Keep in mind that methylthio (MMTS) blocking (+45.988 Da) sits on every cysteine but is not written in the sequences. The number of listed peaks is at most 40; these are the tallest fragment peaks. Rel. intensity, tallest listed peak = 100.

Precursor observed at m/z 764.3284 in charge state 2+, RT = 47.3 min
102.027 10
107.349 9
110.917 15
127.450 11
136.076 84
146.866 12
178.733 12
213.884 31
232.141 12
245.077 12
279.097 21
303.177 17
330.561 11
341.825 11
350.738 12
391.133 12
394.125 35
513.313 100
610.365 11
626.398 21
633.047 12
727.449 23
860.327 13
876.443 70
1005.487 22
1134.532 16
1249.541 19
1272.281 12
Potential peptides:
* YDDEECTLPIAGR (prob. 0.99)
Calculated monoisotopic mass: 1526.6381 Da
Mass error: +2.7 ppm
Cleavages seen: 9 of 12
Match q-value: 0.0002
Protein: Fibrillin-1 (Fbn1, Q61554)
Residues: 964-976
Fragment matches:
y5	513.313
imm(Y)	136.076
y8	876.443
b3	394.125
y7	727.449
y9	1005.487
y6	626.398
b2	279.097
y11	1249.541
y3	303.177
y10	1134.532
y2	232.141
int(DE)	245.077

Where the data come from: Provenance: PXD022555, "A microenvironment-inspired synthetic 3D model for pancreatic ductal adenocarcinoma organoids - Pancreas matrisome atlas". The sample was taken from Mus musculus. Atlas of the normal mouse pancreas matrisome, built to inform a synthetic 3D matrix for pancreatic ductal adenocarcinoma organoids. Extracellular matrix proteins from normal pancreata of 10 C57BL/6 mice were profiled by label-free LC-MS/MS. Sample conditions: strain: C57BL/6; material: pancreas; health: normal; extract: extracellular matrix proteins. The protease used was trypsin. MS/MS acquired on Q Exactive HF-X.